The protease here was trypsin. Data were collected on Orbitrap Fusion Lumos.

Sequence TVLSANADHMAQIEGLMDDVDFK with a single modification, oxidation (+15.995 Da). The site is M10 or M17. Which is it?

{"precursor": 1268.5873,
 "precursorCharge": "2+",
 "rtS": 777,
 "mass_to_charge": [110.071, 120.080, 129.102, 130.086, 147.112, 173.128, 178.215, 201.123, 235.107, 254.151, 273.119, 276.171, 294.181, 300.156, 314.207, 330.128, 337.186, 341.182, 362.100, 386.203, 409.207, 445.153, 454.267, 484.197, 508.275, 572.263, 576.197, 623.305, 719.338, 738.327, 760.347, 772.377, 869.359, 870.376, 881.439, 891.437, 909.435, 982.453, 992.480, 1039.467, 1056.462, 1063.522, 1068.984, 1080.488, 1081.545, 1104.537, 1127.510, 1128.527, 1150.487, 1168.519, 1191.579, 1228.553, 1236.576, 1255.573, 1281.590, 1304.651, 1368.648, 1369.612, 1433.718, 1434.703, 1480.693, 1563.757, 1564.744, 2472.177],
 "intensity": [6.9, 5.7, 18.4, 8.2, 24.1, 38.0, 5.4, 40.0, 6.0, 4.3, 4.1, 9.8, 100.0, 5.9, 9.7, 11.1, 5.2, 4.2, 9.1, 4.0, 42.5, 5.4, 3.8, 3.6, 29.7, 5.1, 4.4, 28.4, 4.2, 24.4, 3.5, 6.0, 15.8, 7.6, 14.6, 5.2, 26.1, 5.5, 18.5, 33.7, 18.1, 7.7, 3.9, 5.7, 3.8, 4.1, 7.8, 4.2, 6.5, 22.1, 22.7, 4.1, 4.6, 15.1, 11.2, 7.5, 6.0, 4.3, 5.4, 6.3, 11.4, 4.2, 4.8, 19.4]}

M10 carries the modification: TVLSANADHM(+15.99)AQIEGLMDDVDFK. There is a fit between y7+ at 869.359, y9+ at 1039.467 and b10+ at 1056.462 and M10, and none between y7+ at 869.359, y9+ at 1039.467 and b10+ at 1056.462 and M17.

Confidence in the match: 99%
What each peak is:
294.181 → y2+
409.207 → y3+
201.123 → b2+
173.128 → a2+
1039.467 → y9+
508.275 → y4+
623.305 → y5+
909.435 → b9+
738.327 → y6+
147.112 → y1+
1191.579 → b12-CH4SO+
1168.519 → y10+
992.480 → b10-CH4SO+
129.102 → y1-H2O+
1056.462 → b10+
869.359 → y7+
1255.573 → b12+
881.439 → a9+
1480.693 → y13+
1281.590 → y11+
330.128 → internal DDV
276.171 → y2-H2O+
314.207 → b3+
362.100 → internal MDD
130.086 → y1-NH3+
1127.510 → b11+
1304.651 → b13-CH4SO+
110.071 → H immonium
1150.487 → y10-H2O+
772.377 → b8+
1368.648 → b13+
300.156 → internal IEG
120.080 → F immonium
982.453 → y8+
445.153 → internal DDVD
891.437 → b9-H2O+
273.119 → internal SAN
386.203 → internal LSAN
454.267 → b5-H2O+
484.197 → internal HM(+15.99)AQ